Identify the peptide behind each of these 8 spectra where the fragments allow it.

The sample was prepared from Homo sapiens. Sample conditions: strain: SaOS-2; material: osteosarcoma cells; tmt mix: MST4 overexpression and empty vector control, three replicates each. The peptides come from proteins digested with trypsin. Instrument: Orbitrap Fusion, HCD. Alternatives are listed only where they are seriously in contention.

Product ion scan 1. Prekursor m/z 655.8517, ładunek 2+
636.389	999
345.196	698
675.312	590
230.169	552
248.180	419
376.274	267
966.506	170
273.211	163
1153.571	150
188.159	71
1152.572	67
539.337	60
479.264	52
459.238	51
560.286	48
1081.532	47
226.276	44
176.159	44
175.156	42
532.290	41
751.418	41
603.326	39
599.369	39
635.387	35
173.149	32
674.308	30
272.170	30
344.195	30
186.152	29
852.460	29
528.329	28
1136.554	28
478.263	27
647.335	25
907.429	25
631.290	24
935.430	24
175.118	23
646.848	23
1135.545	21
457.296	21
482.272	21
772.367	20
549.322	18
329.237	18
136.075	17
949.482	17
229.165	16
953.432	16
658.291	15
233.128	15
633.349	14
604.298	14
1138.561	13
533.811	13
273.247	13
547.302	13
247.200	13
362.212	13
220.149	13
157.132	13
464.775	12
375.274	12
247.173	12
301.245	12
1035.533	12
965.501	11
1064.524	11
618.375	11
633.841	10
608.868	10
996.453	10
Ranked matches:
* (+229.16)-N(+0.98)NTDPYK(+229.16)	very high, 99%
Mods: a TMT 6/10/11-plex tag on the N-terminus, deamidation on N1 and a TMT 6/10/11-plex tag on K7; Mass error: -2.4 ppm; Intensity explained: 66%; Bond coverage: 6 of 6; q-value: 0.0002; Precursor neutral mass: 1309.689 Da
Fragment assignments: 136.075 is imm Y | 230.169 is intact tag | 345.196 is b(1) | 376.274 is y(1) | 459.238 is b(2) | 532.290 is a(3) | 539.337 is y(2) | 560.286 is b(3) | 618.375 is y(3)-H2O | 636.389 is y(3) | 646.848 is precursor-H2O^2 | 647.335 is precursor-NH3^2 | 658.291 is b(4)-NH3 | 675.312 is b(4) | 751.418 is y(4) | 772.367 is b(5) | 852.460 is y(5) | 907.429 is a(6) | 935.430 is b(6) | 949.482 is y(6)-NH3 | 966.506 is y(6)

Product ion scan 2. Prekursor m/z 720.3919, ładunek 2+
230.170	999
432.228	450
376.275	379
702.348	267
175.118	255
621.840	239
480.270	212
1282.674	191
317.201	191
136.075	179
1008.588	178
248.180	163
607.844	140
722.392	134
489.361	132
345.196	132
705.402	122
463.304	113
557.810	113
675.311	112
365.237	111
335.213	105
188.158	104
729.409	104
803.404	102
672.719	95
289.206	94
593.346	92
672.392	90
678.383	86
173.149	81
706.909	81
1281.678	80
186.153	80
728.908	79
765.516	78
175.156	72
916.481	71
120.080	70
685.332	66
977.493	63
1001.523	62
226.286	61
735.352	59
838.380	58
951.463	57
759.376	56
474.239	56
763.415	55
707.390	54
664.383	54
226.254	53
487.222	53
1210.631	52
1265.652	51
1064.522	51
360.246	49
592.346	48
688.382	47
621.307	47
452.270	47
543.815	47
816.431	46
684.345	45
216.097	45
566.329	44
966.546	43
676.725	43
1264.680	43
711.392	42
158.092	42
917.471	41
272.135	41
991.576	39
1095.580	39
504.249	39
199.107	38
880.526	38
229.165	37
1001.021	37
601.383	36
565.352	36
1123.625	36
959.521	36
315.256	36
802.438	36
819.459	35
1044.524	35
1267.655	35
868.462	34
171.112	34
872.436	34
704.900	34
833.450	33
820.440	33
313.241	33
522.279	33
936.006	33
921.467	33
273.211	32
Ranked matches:
* (+229.16)-N(+0.98)EFNLESK(+229.16)	moderate, 80%
Precursor neutral mass: 1438.769 Da
Fragment assignments: 120.080 is imm F | 230.170 is intact tag | 317.201 is a(1) | 345.196 is b(1) | 376.275 is y(1) | 463.304 is y(2) | 474.239 is b(2) | 592.346 is y(3) | 621.307 is b(3) | 711.392 is precursor-H2O^2 | 735.352 is b(4) | 802.438 is y(5)-NH3 | 966.546 is y(6) | 977.493 is b(6) | 1064.522 is b(7) | 1095.580 is y(7)

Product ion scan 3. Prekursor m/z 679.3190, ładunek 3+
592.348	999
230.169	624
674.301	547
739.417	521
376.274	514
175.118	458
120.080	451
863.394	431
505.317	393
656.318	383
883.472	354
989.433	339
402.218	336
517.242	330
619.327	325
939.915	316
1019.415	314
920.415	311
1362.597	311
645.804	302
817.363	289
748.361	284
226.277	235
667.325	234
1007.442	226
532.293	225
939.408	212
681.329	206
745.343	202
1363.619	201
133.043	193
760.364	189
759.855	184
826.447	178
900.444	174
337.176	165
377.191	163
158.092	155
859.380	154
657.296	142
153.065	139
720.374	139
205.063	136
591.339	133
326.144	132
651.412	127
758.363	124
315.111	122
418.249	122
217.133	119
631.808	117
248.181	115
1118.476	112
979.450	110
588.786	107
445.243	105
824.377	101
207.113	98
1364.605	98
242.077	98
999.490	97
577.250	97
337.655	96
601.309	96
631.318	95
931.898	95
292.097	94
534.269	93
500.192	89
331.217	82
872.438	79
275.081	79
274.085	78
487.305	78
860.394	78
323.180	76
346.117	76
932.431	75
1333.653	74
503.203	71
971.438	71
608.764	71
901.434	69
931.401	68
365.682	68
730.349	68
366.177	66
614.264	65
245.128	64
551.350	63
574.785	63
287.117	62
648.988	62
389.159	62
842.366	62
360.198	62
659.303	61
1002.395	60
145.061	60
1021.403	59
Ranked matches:
* (+229.16)-GDDRPFVC(+57.02)NAPGC(+57.02)GQR with an M+1 precursor	very high, 99%
Mods: a TMT 6/10/11-plex tag on the N-terminus, carbamidomethylation on C8 and carbamidomethylation on C13; Intensity explained: 40%; Bond coverage: 12 of 15; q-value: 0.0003; Precursor neutral mass: 2034.935 Da (M+1 peak)
Fragment assignments: 120.080 is imm F | 133.043 is imm C(cam) | 158.092 is y(1)-NH3 | 175.118 is y(1) | 230.169 is intact tag | 275.081 is internal GC(+57.02)G | 315.111 is internal PGC(+57.02) | 337.176 is b(4)^2 | 337.655 is y(6)^2 | 346.117 is internal C(+57.02)NA | 360.198 is y(3) | 377.191 is b(5)-NH3^2 | 402.218 is b(2) | 500.192 is internal PGC(+57.02)GQ | 503.203 is y(4)-NH3 | 517.242 is b(3) | 577.250 is y(5) | 588.786 is b(8)^2 | 645.804 is b(9)^2 | 656.318 is b(4)-NH3 | 674.301 is y(6) | 681.329 is b(10)^2 | 745.343 is y(7) | 758.363 is b(12)^2 | 759.855 is y(13)^2 | 817.363 is y(14)^2 | 842.366 is y(8)-NH3 | 859.380 is y(8) | 900.444 is b(6)-NH3 | 1002.395 is y(9)-NH3 | 1019.415 is y(9) | 1118.476 is y(10) | 1362.597 is y(12)

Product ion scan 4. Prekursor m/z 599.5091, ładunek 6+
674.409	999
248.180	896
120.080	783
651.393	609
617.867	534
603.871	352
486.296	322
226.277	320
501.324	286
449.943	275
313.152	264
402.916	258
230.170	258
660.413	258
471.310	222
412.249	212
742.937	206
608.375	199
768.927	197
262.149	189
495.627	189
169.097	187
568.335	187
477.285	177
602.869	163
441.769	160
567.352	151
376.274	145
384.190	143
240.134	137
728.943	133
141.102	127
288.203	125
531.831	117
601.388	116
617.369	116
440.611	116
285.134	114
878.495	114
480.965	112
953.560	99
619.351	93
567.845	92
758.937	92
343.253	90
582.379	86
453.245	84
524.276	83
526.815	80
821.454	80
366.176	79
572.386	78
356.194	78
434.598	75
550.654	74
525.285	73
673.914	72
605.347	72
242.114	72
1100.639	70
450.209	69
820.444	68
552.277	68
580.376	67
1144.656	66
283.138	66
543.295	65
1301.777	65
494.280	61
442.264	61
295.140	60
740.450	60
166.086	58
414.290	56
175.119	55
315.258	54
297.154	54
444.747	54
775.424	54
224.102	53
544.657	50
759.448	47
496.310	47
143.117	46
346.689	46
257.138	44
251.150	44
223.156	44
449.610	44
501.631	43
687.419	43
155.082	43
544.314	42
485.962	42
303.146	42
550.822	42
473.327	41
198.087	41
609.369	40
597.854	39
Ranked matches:
* (+229.16)-LASVPAGGAVAVSAAPGSAAPAAGSAPAAAEEK(+229.16)K(+229.16) with an M+2 precursor	high, 90%
Mods: a TMT 6/10/11-plex tag on the N-terminus, a TMT 6/10/11-plex tag on K33 and a TMT 6/10/11-plex tag on K34; Intensity explained: 19%; Bond coverage: 12 of 33; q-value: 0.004; Precursor neutral mass: 3591.011 Da (M+2 peak)
Fragment assignments: 230.170 is intact tag | 315.258 is a(1) | 343.253 is b(1) | 376.274 is y(1) | 414.290 is b(2) | 434.598 is y(8)^3 | 473.327 is a(3) | 496.310 is y(4)^2 | 501.324 is b(3) | 531.831 is y(5)^2 | 567.352 is y(6)^2 | 582.379 is b(4)-H2O | 602.869 is y(7)^2 | 651.393 is y(8)^2 | 758.937 is y(11)^2 | 821.454 is y(13)-NH3^2 | 878.495 is y(14)^2 | 953.560 is b(9) | 1301.777 is y(8)

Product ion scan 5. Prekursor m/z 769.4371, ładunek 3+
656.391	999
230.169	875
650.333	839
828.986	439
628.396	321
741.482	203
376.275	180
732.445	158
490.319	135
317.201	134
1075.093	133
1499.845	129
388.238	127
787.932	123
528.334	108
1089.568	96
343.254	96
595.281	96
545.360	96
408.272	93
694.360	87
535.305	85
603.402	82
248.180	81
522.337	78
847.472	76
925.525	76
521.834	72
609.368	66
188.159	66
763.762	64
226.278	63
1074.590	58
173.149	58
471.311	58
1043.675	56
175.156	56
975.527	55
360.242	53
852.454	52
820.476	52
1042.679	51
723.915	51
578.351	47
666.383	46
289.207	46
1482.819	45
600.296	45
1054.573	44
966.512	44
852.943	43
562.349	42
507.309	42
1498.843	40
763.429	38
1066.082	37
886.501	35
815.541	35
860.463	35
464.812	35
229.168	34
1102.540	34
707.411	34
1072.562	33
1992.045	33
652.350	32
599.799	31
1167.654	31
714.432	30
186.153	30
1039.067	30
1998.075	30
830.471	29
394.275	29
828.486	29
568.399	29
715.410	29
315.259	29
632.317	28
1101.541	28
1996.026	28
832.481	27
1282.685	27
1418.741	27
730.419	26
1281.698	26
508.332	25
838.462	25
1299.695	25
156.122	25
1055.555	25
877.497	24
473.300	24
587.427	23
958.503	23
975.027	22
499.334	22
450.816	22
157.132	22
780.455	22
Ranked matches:
* (+229.16)-SAFDPLK(+229.16)NQDEINK(+229.16)	very high, 99%
Mods: a TMT 6/10/11-plex tag on the N-terminus, a TMT 6/10/11-plex tag on K7 and a TMT 6/10/11-plex tag on K14; Mass error: +0.4 ppm; Intensity explained: 49%; Bond coverage: 13 of 13; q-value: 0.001; Precursor neutral mass: 2305.289 Da
Fragment assignments: 230.169 is intact tag | 289.207 is a(1) | 317.201 is b(1) | 360.242 is a(2) | 376.275 is y(1) | 388.238 is b(2) | 490.319 is y(2) | 507.309 is a(3) | 535.305 is b(3) | 568.399 is internal PLK(+229.16) | 603.402 is y(3) | 609.368 is b(7)^2 | 632.317 is b(4)-H2O | 650.333 is b(4) | 666.383 is b(8)^2 | 714.432 is y(4)-H2O | 715.410 is y(4)-NH3 | 723.915 is y(8)^2 | 730.419 is b(9)^2 | 732.445 is y(4) | 763.429 is precursor-H2O^3 | 763.762 is precursor-NH3^3 | 780.455 is y(9)^2 | 787.932 is b(10)^2 | 820.476 is y(10)-NH3^2 | 828.986 is y(10)^2 | 847.472 is y(5) | 852.454 is b(11)^2 | 860.463 is b(6) | 877.497 is y(11)-H2O^2 | 886.501 is y(11)^2 | 925.525 is internal PLK(+229.16)NQD | 958.503 is y(6)-NH3 | 975.527 is y(6) | 1089.568 is y(7)

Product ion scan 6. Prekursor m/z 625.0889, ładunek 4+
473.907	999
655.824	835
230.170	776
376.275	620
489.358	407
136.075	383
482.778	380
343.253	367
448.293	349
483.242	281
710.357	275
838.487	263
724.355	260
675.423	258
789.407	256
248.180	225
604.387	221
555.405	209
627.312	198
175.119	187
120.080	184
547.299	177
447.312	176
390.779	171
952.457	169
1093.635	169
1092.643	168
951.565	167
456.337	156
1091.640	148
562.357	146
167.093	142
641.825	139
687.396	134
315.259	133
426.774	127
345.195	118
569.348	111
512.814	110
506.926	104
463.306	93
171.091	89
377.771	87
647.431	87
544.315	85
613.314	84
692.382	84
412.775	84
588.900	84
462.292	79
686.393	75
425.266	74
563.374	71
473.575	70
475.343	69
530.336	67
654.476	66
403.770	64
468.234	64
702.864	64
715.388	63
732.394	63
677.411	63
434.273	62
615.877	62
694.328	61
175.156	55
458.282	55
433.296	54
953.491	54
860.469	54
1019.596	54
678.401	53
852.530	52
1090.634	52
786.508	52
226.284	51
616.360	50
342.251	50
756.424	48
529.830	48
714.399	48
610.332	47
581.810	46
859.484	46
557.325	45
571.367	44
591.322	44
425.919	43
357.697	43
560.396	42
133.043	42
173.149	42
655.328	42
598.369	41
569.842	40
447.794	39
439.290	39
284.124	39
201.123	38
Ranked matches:
* (+229.16)-DK(+229.16)FN(+0.98)EC(+57.02)GHVLYADIK(+229.16)	very high, 99%
Mods: a TMT 6/10/11-plex tag on the N-terminus, a TMT 6/10/11-plex tag on K2, deamidation on N4, carbamidomethylation on C6 and a TMT 6/10/11-plex tag on K15; Mass error: -1.1 ppm; Intensity explained: 40%; Bond coverage: 13 of 14; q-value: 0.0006; Precursor neutral mass: 2496.326 Da
Fragment assignments: 120.080 is imm F | 133.043 is imm C(cam) | 136.075 is imm Y | 230.170 is intact tag | 345.195 is b(1) | 376.275 is y(1) | 425.266 is b(3)^2 | 482.778 is b(4)^2 | 483.242 is b(8)^3 | 489.358 is y(2) | 547.299 is b(5)^2 | 604.387 is y(3) | 627.312 is b(6)^2 | 655.824 is b(7)^2 | 675.423 is y(4) | 724.355 is b(8)^2 | 838.487 is y(5) | 951.565 is y(6)

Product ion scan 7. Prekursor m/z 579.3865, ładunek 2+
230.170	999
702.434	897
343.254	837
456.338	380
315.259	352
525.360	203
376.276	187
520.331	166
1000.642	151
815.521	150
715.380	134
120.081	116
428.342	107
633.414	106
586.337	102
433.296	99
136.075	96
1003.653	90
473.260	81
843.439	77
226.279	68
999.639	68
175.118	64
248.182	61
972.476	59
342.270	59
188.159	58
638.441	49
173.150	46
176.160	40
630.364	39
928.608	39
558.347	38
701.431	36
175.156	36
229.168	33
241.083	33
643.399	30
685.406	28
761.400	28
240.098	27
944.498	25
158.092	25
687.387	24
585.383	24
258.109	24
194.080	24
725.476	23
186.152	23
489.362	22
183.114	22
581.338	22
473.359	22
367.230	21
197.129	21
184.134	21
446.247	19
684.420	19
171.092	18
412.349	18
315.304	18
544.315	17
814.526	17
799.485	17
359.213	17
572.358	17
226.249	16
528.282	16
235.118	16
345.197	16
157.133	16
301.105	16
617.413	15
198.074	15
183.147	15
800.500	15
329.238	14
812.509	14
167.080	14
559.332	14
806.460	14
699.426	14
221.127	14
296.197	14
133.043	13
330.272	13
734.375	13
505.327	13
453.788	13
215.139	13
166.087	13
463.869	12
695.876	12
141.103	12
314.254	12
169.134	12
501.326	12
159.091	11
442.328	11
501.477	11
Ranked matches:
* (+229.16)-LLS(-18.01)ISGK(+229.16)	low, 60%
* (+229.16)-LLS(-18.01)LSGK(+229.16)	very low, 25%
Leucine and isoleucine cannot be told apart here.
Precursor neutral mass: 1156.758 Da
Fragment assignments for the leading candidate: 183.114 is internal LS(-18.01) | 230.170 is intact tag | 296.197 is internal LS(-18.01)I | 315.259 is a(1) | 343.254 is b(1) | 376.276 is y(1) | 428.342 is a(2) | 433.296 is y(2) | 456.338 is b(2) | 520.331 is y(3) | 525.360 is b(3) | 633.414 is y(4) | 638.441 is b(4) | 684.420 is y(5)-H2O | 685.406 is y(5)-NH3 | 702.434 is y(5) | 725.476 is b(5) | 815.521 is y(6)

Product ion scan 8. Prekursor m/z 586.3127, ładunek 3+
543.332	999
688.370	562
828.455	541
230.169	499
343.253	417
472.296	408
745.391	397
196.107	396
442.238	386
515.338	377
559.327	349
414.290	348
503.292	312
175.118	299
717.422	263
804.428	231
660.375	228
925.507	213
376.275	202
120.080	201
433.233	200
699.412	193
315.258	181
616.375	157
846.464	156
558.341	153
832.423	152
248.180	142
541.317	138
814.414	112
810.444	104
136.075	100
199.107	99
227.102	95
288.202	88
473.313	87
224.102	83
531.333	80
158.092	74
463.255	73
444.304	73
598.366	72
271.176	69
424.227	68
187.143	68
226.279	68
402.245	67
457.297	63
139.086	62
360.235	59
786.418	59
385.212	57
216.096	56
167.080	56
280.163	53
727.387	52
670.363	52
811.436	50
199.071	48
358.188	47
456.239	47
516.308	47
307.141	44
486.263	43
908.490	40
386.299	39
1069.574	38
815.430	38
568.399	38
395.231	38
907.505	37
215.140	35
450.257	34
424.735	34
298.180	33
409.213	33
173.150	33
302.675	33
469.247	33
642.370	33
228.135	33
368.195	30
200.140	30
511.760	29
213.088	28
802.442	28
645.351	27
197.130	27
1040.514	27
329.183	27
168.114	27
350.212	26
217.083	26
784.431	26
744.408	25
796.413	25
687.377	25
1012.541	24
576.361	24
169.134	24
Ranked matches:
* (+229.16)-LESEGSPET(-18.01)LTNLR	low, 45%
* (+229.16)-LESEGSPE(-18.01)TLTNLR	low, 40%
The site of the modification is ambiguous.
Precursor neutral mass: 1755.916 Da
Fragment assignments for the leading candidate: 158.092 is y(1)-NH3 | 169.134 is internal T(-18.01)L-CO | 175.118 is y(1) | 187.143 is internal LT-CO | 197.130 is internal T(-18.01)L | 199.071 is internal ES-H2O | 199.107 is internal PE-CO | 200.140 is internal NL-CO | 213.088 is internal ET(-18.01) | 215.140 is internal LT | 216.096 is internal TN | 217.083 is internal ES | 227.102 is internal PE | 228.135 is internal NL | 230.169 is intact tag | 271.176 is y(2)-NH3 | 288.202 is y(2) | 315.258 is a(1) | 329.183 is internal LTN | 343.253 is b(1) | 350.212 is y(6)^2 | 402.245 is y(3) | 444.304 is a(2) | 463.255 is y(8)^2 | 472.296 is b(2) | 486.263 is y(4)-NH3 | 503.292 is y(4) | 531.333 is a(3) | 541.317 is b(3)-H2O | 559.327 is b(3) | 598.366 is y(5)-H2O | 616.375 is y(5) | 660.375 is a(4) | 670.363 is b(4)-H2O | 688.370 is b(4) | 699.412 is y(6) | 727.387 is b(5)-H2O | 745.391 is b(5) | 804.428 is a(6) | 810.444 is y(7)-H2O | 811.436 is y(7)-NH3 | 814.414 is b(6)-H2O | 828.455 is y(7) | 832.423 is b(6) | 907.505 is y(8)-H2O | 908.490 is y(8)-NH3 | 925.507 is y(8) | 1012.541 is y(9) | 1040.514 is b(8)-H2O